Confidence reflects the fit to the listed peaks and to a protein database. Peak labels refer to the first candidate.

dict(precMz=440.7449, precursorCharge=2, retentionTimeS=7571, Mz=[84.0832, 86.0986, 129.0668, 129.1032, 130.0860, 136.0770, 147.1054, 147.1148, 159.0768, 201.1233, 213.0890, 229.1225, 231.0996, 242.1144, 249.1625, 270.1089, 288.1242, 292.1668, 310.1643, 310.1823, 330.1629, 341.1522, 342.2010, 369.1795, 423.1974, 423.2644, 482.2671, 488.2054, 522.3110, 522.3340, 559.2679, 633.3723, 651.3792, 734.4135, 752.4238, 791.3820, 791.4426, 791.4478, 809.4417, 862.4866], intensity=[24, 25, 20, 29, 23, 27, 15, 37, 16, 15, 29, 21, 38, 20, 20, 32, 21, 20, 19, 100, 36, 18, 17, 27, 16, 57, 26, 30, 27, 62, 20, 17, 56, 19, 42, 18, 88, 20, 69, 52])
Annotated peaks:
  147.1148 y1 +K
  310.1823 y2 +Y
  423.2644 y3 +L
  522.3340 y4 +V
  651.3792 y5 +E
  752.4238 y6 +T
  809.4417 y7 +G
  129.0668 b2 +AG
  129.1032 y1-H2O
  130.0860 y1-NH3
  292.1668 y2-H2O
  633.3723 y5-H2O
  734.4135 y6-H2O
  791.4426 y7-H2O
  341.1522 b4-H2O
  159.0768 int(GT)
  201.1233 int(EV-CO)
  213.0890 int(TE-H2O)
  229.1225 int(EV)
  231.0996 int(TE)
  270.1089 int(GTE-H2O)
  288.1242 int(GTE)
  342.2010 int(EVL)
  84.0832 imm(K-NH3)
  86.0986 imm(L/I)
  136.0770 imm(Y)
Ranking:
- AGTEVLYK, probability 0.99
Modifications: none | Chemical formula: C40H65N9O13 | Calculated monoisotopic mass: 879.4702 Da | Measured neutral mass: 879.475 Da | Residues the ladder does not order: none

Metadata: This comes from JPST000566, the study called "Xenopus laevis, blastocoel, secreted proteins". The sample was sourced from Xenopus laevis. The digest was prepared with trypsin.